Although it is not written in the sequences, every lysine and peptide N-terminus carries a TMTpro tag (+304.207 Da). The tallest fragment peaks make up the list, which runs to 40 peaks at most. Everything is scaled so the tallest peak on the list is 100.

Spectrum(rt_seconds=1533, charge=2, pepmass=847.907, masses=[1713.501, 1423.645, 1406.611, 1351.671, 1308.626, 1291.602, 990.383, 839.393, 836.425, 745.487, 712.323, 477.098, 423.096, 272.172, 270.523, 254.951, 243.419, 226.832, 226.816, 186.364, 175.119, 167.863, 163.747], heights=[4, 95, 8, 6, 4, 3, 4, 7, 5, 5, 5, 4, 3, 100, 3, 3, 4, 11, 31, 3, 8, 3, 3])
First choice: EMRDQSQEDPR, probability 90%
PTMs: only the fixed ones | Monoisotopic mass: 1693.8014 Da | Explained intensity: 72% | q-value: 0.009 | Measured neutral mass: 1693.799 Da | Order not fixed by the main ion series: E1-D4, Q5-E8
Interpreted peaks:
  175.119 y1
  272.172 y2
  836.425 b4
  1308.626 b8
  1423.645 b9
  712.323 b9²⁺
  1406.611 b9-NH3
  839.393 precursor-NH3²⁺

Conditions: Proteins were cut into peptides with trypsin. Acquired on Orbitrap Fusion Lumos.